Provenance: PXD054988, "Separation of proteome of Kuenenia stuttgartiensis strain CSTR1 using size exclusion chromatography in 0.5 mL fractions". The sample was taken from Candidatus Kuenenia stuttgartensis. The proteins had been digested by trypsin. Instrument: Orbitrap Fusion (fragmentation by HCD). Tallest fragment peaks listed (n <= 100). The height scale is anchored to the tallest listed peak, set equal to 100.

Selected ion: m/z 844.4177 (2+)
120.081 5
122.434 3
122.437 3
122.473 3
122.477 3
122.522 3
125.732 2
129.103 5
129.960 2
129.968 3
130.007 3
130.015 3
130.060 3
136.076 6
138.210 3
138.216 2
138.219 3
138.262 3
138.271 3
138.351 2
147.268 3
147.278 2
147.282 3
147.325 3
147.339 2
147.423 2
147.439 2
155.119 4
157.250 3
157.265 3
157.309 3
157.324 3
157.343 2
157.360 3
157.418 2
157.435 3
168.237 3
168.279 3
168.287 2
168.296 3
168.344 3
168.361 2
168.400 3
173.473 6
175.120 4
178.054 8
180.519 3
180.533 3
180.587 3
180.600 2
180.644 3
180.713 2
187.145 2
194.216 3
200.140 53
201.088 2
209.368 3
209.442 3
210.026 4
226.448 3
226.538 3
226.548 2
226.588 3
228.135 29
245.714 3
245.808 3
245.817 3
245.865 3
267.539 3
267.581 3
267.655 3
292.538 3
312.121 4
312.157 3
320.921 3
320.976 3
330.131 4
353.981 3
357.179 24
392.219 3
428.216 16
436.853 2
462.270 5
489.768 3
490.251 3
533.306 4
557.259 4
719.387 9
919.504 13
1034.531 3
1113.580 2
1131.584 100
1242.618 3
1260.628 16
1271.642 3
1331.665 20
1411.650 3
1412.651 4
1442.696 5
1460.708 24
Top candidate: (cam)-AVEAEPDSIWASLSR, probability 75%
Identified fragments:
175.120  y1
200.140  a2
201.088  internal-EA
228.135  b2
312.121  internal-EAE-H2O
330.131  internal-EAE
357.179  b3
428.216  b4
462.270  y4
533.306  y5
557.259  b5
719.387  y6
919.504  y8
1034.531  y9
1113.580  y10-H2O
1131.584  y10
1242.618  y11-H2O
1260.628  y11
1331.665  y12
1442.696  y13-H2O
1460.708  y13